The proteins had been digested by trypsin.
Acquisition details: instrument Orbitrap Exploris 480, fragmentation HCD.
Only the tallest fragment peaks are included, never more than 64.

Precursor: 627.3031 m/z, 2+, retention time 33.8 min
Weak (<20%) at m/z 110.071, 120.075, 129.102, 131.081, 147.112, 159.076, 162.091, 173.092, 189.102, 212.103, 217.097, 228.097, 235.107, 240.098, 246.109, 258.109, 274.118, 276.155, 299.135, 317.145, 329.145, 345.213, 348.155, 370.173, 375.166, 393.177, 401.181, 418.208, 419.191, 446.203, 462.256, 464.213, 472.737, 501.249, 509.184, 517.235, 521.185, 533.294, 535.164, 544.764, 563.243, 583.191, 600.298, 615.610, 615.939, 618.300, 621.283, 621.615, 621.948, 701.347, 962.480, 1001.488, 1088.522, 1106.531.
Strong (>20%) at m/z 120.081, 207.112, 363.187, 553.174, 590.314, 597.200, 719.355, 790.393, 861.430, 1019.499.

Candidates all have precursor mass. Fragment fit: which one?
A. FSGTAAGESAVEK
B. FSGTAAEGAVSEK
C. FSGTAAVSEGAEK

The answer is B. b and y ions with a match: 12 for A, 15 for B and 11 for C.

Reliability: 99%
Fragment assignments: 120.081 is Imm-F; 790.393 is y8; 207.112 is a2; 1019.499 is y11; 861.430 is y9; 590.314 is y6; 363.187 is y3; 719.355 is y7; 235.107 is b2; 1106.531 is y12; 274.118 is b3-H2O; 462.256 is y4; 501.249 is y11-H2O++; 962.480 is y10; 147.112 is y1; 217.097 is b2-H2O; 228.097 is int SGT-H2O; 375.166 is b4-H2O; 129.102 is y1-H2O; 246.109 is int SGT; 533.294 is y5; 1001.488 is y11-H2O; 446.203 is b5-H2O; 276.155 is y2; 1088.522 is y12-H2O; 701.347 is y7-H2O; 240.098 is int AEG-H2O; 159.076 is int GT; 517.235 is b6-H2O; 329.145 is int AAEG; 317.145 is int SGTA; 472.737 is y10-H2O++; 173.092 is int TA; 464.213 is b5; 393.177 is b4; 544.764 is y12-H2O++; 131.081 is int GT-CO; 258.109 is int AEG; 618.300 is precursor-H2O++